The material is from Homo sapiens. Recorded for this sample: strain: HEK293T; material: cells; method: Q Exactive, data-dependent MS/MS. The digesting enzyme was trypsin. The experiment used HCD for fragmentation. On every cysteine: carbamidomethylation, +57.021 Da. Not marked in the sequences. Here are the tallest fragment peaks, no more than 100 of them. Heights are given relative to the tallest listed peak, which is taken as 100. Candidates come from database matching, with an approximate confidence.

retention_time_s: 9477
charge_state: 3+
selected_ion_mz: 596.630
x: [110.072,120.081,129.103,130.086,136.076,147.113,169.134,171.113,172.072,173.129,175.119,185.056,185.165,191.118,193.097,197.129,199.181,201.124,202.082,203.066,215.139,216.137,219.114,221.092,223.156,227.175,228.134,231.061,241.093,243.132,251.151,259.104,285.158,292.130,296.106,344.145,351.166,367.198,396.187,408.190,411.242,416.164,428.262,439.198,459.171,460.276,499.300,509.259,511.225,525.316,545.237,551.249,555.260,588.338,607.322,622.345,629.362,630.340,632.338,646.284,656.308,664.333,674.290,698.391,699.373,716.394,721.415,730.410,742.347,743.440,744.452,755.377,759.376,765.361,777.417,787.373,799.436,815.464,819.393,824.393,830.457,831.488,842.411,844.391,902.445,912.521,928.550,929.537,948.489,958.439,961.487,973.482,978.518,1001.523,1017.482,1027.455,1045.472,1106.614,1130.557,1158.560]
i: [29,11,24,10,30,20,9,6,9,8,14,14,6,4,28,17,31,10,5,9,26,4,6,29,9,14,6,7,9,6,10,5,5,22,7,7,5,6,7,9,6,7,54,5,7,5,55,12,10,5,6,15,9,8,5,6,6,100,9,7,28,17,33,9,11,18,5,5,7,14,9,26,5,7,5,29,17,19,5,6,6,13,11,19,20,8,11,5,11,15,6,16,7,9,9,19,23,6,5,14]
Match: (pyro)-QRENYLGNSLMAPVGR, probability 90%
Modified residues: cyclisation to pyroglutamate on the N-terminus | Matched intensity: 35% | Protein match: Multiple myeloma tumor-associated protein 2 (MMTAG2, Q9BU76) | Position in protein: 26-41
Fragment assignments: {"175.119": "y1", "428.262": "y4", "499.300": "y5", "630.340": "y6", "830.457": "y8", "1001.523": "y10", "511.225": "b4", "674.290": "b5", "787.373": "b6", "844.391": "b7", "958.439": "b8", "1045.472": "b9", "1158.560": "b10", "1027.455": "b9-H2O", "759.376": "a6", "1017.482": "a9", "1130.557": "a10", "241.093": "GNS-H2O internal", "259.104": "GNS internal", "285.158": "LGN internal", "136.076": "immonium Y"}